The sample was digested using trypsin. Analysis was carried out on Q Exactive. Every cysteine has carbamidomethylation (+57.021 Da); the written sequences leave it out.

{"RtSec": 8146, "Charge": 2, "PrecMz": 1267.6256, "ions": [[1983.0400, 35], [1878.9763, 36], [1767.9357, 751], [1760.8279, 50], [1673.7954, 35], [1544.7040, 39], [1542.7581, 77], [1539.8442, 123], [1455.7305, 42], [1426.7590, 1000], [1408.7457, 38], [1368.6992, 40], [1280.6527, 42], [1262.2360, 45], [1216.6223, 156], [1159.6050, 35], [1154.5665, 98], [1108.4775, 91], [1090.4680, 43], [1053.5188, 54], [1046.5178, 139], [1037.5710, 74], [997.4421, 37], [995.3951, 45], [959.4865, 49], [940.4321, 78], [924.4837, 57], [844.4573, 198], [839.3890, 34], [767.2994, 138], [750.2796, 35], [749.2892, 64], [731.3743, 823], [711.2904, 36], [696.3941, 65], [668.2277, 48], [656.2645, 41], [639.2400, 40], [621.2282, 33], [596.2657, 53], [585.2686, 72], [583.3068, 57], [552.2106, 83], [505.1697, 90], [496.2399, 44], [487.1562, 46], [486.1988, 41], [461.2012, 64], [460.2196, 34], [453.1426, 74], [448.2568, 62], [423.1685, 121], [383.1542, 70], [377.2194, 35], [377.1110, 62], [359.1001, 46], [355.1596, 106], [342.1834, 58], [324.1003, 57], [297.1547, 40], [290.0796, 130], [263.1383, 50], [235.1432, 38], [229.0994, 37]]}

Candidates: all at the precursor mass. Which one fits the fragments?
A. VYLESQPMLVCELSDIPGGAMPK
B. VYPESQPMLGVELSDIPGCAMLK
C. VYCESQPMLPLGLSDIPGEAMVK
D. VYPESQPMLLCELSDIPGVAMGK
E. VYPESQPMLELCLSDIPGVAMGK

Answer: C, VYCESQPMLPLGLSDIPGEAMVK.

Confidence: almost certain, 99%
Labelled peaks:
377.22	y3
448.26	y4
731.37	y7
844.46	y8
959.49	y9
1046.52	y10
1159.61	y11
1216.62	y12
1426.76	y14
1539.84	y15
1767.94	y17
1983.04	y19
263.14	b2
423.17	b3
552.21	b4
639.24	b5
767.30	b6
995.40	b8
1108.48	b9
1408.75	y14-H2O
1878.98	y18-NH3
621.23	b5-H2O
749.29	b6-H2O
750.28	b6-NH3
1090.47	b9-H2O
235.14	a2
229.10	internal-PM
290.08	internal-CE
324.10	internal-YC
342.18	internal-PML
355.16	internal-PGEA
359.10	internal-CES-H2O
377.11	internal-CES
453.14	internal-YCE
486.20	internal-PGEAM
505.17	internal-CESQ
583.31	internal-PLGLSD
585.27	internal-PGEAMV